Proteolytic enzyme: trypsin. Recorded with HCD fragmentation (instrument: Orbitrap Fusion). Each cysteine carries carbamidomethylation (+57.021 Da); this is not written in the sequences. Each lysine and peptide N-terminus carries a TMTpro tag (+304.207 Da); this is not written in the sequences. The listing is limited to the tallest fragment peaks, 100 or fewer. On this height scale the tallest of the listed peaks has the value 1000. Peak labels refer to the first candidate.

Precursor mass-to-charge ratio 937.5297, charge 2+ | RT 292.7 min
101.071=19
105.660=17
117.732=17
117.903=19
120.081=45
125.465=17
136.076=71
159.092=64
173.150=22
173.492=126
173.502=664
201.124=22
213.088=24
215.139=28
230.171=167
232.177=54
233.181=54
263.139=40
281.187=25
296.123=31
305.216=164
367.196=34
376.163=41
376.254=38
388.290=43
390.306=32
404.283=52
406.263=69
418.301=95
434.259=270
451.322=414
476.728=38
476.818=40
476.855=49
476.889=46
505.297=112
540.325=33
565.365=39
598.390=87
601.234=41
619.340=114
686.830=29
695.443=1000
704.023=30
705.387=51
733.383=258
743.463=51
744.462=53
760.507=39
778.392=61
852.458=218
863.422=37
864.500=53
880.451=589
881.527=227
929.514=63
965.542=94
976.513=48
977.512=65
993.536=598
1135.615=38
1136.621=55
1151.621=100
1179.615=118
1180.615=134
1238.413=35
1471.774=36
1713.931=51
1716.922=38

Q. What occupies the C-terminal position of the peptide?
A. Lysine [K].

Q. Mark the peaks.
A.
120.081: imm(F)
159.092: imm(W)
305.216: intact tag
376.163: internal NNF
406.263: a1
434.259: b1
451.322: y1
505.297: b2
598.390: y2
619.340: b3
695.443: y3
705.387: a4
733.383: b4
852.458: a5
863.422: b5-NH3
864.500: y4-NH3
880.451: b5
881.527: y4
965.542: a6
976.513: b6-NH3
993.536: b6
1151.621: a7
1179.615: b7
1180.615: b7 iso1

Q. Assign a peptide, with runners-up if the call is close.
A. EANNFLWPFK
Confidence: secure

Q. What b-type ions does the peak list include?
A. b1, b2, b3, b4, b5, b6 and b7.